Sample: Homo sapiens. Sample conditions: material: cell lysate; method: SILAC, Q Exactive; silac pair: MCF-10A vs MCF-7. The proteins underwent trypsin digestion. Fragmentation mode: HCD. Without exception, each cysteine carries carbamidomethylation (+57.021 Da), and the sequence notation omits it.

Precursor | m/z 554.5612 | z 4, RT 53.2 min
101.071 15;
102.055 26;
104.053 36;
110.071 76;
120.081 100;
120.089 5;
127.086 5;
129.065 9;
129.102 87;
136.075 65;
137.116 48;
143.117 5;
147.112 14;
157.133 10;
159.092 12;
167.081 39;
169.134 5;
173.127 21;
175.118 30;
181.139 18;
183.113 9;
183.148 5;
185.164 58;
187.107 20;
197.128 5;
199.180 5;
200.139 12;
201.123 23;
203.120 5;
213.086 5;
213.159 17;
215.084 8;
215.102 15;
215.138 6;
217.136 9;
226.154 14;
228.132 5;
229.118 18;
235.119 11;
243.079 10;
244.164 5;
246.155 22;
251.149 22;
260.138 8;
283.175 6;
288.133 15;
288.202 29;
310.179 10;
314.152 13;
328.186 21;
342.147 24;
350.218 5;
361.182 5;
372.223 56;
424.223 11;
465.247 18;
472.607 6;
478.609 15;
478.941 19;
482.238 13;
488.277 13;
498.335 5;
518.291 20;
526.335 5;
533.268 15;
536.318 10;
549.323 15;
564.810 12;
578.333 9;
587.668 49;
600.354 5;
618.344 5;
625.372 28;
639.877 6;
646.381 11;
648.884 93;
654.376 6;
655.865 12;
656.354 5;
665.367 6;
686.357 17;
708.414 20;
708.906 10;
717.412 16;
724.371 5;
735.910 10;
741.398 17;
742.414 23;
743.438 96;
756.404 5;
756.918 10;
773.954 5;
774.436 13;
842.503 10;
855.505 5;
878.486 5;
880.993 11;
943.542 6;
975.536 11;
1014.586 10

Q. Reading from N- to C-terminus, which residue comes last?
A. Arginine, R.

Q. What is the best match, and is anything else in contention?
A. {"(-17.03)-QMVIDVLHPGKATVPKTEIR": "confident, 99%"}

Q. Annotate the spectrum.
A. y1 = 175.118 | y2 = 288.202 | y4 = 518.291 | y5 = 646.381 | y6 = 743.438 | y6^2 = 372.223 | y7 = 842.503 | y8 = 943.542 | y9 = 1014.586 | y11^2 = 600.354 | y12^2 = 648.884 | y13^2 = 717.412 | y13^3 = 478.609 | y14^2 = 773.954 | y15^3 = 549.323 | y16^2 = 880.993 | y16^3 = 587.668 | y17^3 = 625.372 | b2 = 243.079 | b3 = 342.147 | y12-H2O^2 = 639.877 | y13-H2O^2 = 708.414 | y13-NH3^2 = 708.906 | a2 = 215.084 | a3 = 314.152 | internal-PGK = 283.175 | internal-VID = 328.186 | internal-VLH = 350.218 | immonium Q = 101.071 | immonium E = 102.055 | immonium M = 104.053 | immonium H = 110.071 | y13^3 M+1 = 478.941

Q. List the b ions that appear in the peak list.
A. b2 and b3.